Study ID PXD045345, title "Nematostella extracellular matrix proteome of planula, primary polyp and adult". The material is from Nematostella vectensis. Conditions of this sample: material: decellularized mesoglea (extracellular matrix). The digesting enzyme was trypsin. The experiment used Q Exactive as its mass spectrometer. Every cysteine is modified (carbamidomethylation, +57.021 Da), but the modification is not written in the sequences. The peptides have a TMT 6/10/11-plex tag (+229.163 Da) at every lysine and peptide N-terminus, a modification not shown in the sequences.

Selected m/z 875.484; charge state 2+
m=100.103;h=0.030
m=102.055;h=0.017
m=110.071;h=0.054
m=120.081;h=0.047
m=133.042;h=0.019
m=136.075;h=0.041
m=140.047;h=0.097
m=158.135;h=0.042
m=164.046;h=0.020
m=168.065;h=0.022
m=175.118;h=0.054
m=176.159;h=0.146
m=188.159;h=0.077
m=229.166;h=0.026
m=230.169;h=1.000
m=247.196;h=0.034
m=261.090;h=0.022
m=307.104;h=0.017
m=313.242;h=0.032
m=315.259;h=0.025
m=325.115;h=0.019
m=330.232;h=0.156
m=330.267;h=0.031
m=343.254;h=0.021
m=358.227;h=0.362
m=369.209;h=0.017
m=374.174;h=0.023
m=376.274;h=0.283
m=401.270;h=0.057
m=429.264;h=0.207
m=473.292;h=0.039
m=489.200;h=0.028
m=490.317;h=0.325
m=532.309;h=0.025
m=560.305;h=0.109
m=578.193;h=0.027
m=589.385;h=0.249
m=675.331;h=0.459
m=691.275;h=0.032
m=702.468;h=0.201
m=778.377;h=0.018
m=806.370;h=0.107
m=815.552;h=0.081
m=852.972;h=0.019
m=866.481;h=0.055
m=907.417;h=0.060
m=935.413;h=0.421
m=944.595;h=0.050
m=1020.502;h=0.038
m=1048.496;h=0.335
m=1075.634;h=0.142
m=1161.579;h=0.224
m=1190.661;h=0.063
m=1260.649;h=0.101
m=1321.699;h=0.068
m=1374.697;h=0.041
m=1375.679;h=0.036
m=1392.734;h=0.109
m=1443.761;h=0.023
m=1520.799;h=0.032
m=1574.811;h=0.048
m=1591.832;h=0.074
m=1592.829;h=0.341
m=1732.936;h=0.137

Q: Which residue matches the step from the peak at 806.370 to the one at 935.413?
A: The two peaks differ by 129.043; this matches glutamate (E), residue mass 129.043.

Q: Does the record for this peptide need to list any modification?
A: No modifications to list.

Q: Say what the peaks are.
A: y1 +K 376.274, y2 +N 490.317, y3 +V 589.385, y4 +I 702.468, y5 +I 815.552, y6 +E 944.595, y7 +M 1075.634, y8 +D 1190.661, y9 +M 1321.699, y10 +A 1392.734, b1 +Q 358.227, b2 +A 429.264, b3 +M 560.305, b4 +D 675.331, b5 +M 806.370, b6 +E 935.413, b7 +I 1048.496, b8 +I 1161.579, b9 +V 1260.649, b10 +N 1374.697, y2-NH3 473.292, a1 330.232, a2 401.270, a3 532.309, a5 778.377, a6 907.417, a7 1020.502, precursor-H2O^2+ 866.481, int ME 261.090, int MEI 374.174, int DMEI 489.200, immonium E 102.055, cleaved tag 230.169

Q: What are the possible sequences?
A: QAMDMEIIVNK 99%

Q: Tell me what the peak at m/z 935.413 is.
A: m/z 935.413 is identified as b6, representing the first 6 residues (QAMDME), charge 1+.

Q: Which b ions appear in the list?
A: b1, b2, b3, b4, b5, b6, b7, b8, b9 and b10.

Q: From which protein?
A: UTP--glucose-1-phosphate uridylyltransferase (NEMVEDRAFT_v1g178554, A7RIW3), residues 338 to 348.

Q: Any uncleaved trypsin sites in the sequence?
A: The peptide contains none.